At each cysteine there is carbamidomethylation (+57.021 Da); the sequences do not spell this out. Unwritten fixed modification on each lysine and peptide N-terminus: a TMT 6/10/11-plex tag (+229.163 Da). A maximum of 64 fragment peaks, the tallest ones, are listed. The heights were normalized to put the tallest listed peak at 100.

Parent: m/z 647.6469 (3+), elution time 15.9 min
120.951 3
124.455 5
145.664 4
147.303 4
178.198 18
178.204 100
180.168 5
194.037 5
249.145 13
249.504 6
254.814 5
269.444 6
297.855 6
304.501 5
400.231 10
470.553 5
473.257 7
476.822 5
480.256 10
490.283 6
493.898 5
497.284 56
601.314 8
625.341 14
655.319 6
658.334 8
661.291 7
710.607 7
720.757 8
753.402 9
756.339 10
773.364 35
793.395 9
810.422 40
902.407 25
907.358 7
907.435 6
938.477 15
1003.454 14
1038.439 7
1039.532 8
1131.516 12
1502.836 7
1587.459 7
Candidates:
  ENQGDETQGQQPPQR (prob. 0.99)
Mods: only the fixed ones
Molecular formula: C75[13C]4H126N25[15N]O31
Backbone bonds with an ion: 11 of 14
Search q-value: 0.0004
Protein: Y-box-binding protein 1 (Ybx1, P62960)
Protein positions: 263-277
Measured neutral mass: 1939.919 Da
Residues the ladder does not order: E1-N2, P13-R15
Identified fragments: [(249.15, "y4++"), (400.23, "y3"), (473.26, "b2"), (480.26, "y4-NH3"), (497.28, "y4"), (601.31, "b3"), (625.34, "y5"), (658.33, "b4"), (753.40, "y6"), (756.34, "b5-NH3"), (773.36, "b5"), (793.40, "y7-NH3"), (810.42, "y7"), (902.41, "b6"), (938.48, "y8"), (1003.45, "b7"), (1039.53, "y9"), (1131.52, "b8")]

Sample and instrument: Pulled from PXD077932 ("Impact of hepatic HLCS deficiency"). Sample: Mus musculus. The sample: run type: fraction series; material: liver; genotype: Hlcs floxed; time: 24 h fasted; tmt mix: eGFP-injected control and iCre-injected Hlcs liver knockout; fraction: 8. Peptides were generated by digestion with trypsin. Peptides were fragmented with HCD and the spectra were recorded on Orbitrap Fusion Lumos.